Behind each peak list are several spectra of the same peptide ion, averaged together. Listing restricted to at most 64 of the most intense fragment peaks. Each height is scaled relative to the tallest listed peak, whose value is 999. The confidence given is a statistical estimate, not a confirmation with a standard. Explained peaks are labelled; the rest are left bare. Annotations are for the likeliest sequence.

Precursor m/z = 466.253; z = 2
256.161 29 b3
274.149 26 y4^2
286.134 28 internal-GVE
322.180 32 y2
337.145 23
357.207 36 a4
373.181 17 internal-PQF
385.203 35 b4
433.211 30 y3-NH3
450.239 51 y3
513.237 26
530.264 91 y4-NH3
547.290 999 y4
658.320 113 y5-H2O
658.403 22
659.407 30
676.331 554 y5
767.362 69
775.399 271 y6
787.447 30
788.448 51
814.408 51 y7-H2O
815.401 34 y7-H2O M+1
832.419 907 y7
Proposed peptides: {"VGVEPQFR": "almost certain, 99%"}
Elemental formula: C42H66N12O12; Calculated monoisotopic mass: 930.4923 Da; Share of listed intensity explained: 93%; Bond coverage: 6 of 7; Stretches of unproven order: F7-R8

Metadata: The biological material was derived from Zea mays. Fragmentation: CID.